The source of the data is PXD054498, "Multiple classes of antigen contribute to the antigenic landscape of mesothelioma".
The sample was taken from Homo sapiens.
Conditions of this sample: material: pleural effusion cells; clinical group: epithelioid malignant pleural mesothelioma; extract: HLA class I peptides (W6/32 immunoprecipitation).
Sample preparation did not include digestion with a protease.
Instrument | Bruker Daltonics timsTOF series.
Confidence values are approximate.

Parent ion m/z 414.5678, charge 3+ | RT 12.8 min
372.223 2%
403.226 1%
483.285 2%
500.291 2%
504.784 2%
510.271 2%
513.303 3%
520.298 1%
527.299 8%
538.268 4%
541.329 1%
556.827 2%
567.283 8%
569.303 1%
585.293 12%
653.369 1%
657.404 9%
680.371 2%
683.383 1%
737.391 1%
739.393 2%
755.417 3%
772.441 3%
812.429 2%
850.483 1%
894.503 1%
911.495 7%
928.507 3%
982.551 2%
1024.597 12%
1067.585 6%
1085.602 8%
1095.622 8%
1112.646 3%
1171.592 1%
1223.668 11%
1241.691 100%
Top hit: EALRDLNVRR
Match probability: 99%
Modified residues: none | Molecular formula: C51H92N20O16 | Intensity explained: 79% | Cleavages seen: 7 of 9 | Source protein: DISP complex protein LRCH3 (LRCH3, Q96II8) | Organism: Homo sapiens | Observed mass: 1240.682 Da | Residues whose order the peaks leave open: A2-L3, L6-N7
Fragment assignments: 527.299 (y4-NH3); 556.827 (y9²⁺); 567.283 (b5-H2O); 585.293 (b5); 657.404 (y5); 680.371 (b6-H2O); 755.417 (y6-NH3); 772.441 (y6); 812.429 (b7); 911.495 (b8); 928.507 (y7); 1024.597 (y8-NH3); 1067.585 (b9); 1095.622 (y9-NH3); 1112.646 (y9); 1241.691 (precursor)